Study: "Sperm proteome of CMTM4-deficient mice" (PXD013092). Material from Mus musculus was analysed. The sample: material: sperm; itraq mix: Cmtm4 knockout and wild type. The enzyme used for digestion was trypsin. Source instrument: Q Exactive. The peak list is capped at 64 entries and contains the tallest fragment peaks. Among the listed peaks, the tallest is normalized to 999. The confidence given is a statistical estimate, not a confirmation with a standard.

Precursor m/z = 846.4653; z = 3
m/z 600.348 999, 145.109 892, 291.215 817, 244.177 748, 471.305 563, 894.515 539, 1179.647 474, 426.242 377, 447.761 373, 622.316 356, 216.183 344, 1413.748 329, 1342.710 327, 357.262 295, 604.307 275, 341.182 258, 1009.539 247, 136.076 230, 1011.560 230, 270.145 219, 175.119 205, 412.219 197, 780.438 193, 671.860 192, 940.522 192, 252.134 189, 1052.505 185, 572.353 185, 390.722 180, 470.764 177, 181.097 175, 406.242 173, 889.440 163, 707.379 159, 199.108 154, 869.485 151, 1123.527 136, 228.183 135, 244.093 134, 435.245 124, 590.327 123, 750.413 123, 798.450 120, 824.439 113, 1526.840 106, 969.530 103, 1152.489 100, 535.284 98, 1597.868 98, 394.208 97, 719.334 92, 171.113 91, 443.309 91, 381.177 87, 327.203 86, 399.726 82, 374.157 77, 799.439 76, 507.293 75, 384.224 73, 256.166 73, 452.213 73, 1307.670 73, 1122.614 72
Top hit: (itraq4)-VINEPTAAALAYGLDK(itraq4)SEDK(itraq4)
Confidence: 99%
Chemical formula: C104[13C]9H185N26[15N]3O36; Calculated mass: 2536.3750 Da; Mass error: -0.4 ppm; Share of listed intensity explained: 81%; Cleavages seen: 17 of 19; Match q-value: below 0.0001; Protein match: Stress-70 protein, mitochondrial (Hspa9, P38647); Position in protein: 219-238; Measured neutral mass: 2536.374 Da
Fragment matches:
m/z 600.348 999 [b4], 145.109 892 [intact tag], 291.215 817 [y1], 244.177 748 [b1], 471.305 563 [b3], 894.515 539 [y5], 1179.647 474 [y8], 426.242 377 [unknown], 447.761 373 [y5^2+], 622.316 356 [y4], 216.183 344 [a1], 1413.748 329 [y10], 1342.710 327 [y9], 357.262 295 [b2], 604.307 275 [y4-18], 341.182 258 [int PTAA], 1009.539 247 [y6], 136.076 230 [Imm-Y], 1011.560 230 [b9], 270.145 219 [int PTA], 175.119 205 [unknown], 412.219 197 [int PTAAA], 780.438 193 [b6-18], 671.860 192 [y9^2+], 940.522 192 [b8], 252.134 189 [int PTA-18], 1052.505 185 [unknown], 572.353 185 [a4], 390.722 180 [unknown], 470.764 177 [unknown], 181.097 175 [int PT-18], 406.242 173 [y2], 889.440 163 [unknown], 707.379 159 [y10^2+], 199.108 154 [int PT], 869.485 151 [b7], 1123.527 136 [unknown], 228.183 135 [unknown], 244.093 134 [int NE], 435.245 124 [unknown], 590.327 123 [y8^2+], 750.413 123 [unknown], 798.450 120 [b6], 824.439 113 [unknown], 1526.840 106 [y11], 969.530 103 [y16^2+], 1152.489 100 [unknown], 535.284 98 [y3], 1597.868 98 [y12], 394.208 97 [unknown], 719.334 92 [unknown], 171.113 91 [int GL], 443.309 91 [a3], 381.177 87 [unknown], 327.203 86 [int AAAL], 399.726 82 [unknown], 374.157 77 [unknown], 799.439 76 [y12^2+], 507.293 75 [unknown], 384.224 73 [unknown], 256.166 73 [int AAL], 452.213 73 [unknown], 1307.670 73 [unknown], 1122.614 72 [unknown]